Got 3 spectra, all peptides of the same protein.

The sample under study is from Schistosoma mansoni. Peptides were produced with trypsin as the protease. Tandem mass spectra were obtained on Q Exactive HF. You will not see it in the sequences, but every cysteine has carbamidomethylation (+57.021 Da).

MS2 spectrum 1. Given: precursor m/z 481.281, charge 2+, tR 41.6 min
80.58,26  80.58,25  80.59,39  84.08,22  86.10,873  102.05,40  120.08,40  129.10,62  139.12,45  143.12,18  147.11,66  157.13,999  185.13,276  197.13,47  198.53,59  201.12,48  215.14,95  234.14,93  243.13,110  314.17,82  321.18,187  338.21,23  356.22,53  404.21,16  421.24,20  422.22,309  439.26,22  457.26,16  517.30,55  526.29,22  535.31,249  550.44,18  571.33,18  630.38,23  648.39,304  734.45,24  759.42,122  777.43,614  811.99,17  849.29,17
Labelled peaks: 147.11 (y1), 234.14 (y2), 321.18 (y3), 422.22 (y4), 535.31 (y5), 648.39 (y6), 777.43 (y7), 185.13 (b2), 314.17 (b3), 129.10 (y1-H2O), 404.21 (y4-H2O), 517.30 (y5-H2O), 630.38 (y6-H2O), 759.42 (y7-H2O), 157.13 (a2), 197.13 (internal LT-H2O), 215.14 (internal LT), 243.13 (internal IE), 338.21 (internal IEL-H2O), 356.22 (internal IEL), 457.26 (internal ELLT), 84.08 (K-NH3 immonium), 86.10 (L/I immonium), 102.05 (E immonium)
Peptide: AIELLTSSK
Estimated confidence: secure, 99%

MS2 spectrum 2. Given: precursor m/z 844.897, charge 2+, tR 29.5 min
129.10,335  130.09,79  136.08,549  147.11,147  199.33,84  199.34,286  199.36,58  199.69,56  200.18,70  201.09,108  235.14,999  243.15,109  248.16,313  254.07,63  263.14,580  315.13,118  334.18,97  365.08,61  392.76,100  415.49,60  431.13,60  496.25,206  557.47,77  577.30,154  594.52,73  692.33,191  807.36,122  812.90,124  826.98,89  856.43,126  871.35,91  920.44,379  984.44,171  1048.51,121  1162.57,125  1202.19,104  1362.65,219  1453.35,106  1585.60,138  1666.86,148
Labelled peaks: 147.11 (y1), 248.16 (y2), 871.35 (y7), 984.44 (y8), 263.14 (b2), 334.18 (b3), 129.10 (y1-H2O), 130.09 (y1-NH3), 577.30 (y5-CH4SO), 692.33 (y6-CH4SO), 807.36 (y7-CH4SO), 920.44 (y8-CH4SO), 1162.57 (y10-CH4SO), 1362.65 (y12-CH4SO), 235.14 (a2), 812.90 (precursor-CH4SO^2), 201.09 (internal AE), 243.15 (internal NK), 315.13 (internal AEN), 136.08 (Y immonium)
Peptide: YVAENKLDDM(ox)M(ox)VTK
Estimated confidence: secure, 99%

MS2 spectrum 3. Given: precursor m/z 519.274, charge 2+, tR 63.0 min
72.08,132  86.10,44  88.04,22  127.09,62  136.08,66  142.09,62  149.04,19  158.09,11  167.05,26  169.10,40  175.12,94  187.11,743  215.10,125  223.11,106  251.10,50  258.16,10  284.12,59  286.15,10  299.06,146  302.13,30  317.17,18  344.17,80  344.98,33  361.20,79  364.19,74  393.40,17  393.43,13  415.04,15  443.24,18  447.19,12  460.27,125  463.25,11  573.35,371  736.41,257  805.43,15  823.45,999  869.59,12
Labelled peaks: 175.12 (y1), 361.20 (y2), 460.27 (y3), 573.35 (y4), 736.41 (y5), 823.45 (y6), 215.10 (b2), 302.13 (b3), 158.09 (y1-NH3), 344.17 (y2-NH3), 443.24 (y3-NH3), 805.43 (y6-H2O), 284.12 (b3-H2O), 447.19 (b4-H2O), 88.04 (a1), 187.11 (a2), 223.11 (internal SY-CO), 251.10 (internal SY), 258.16 (internal VW-CO), 286.15 (internal VW), 364.19 (internal SYL), 463.25 (internal VSYL), 72.08 (V immonium), 86.10 (L/I immonium), 136.08 (Y immonium)
Peptide: DVSYLVWR
Estimated confidence: secure, 99%

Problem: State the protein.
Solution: Sm 20.8 (Sm 20.8, P91804).

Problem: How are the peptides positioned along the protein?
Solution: YVAENKLDDMMVTK (27-40), AIELLTSSK (107-115), DVSYLVWR (165-172).

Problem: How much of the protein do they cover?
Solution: Coverage = 31/181 residues = 17%.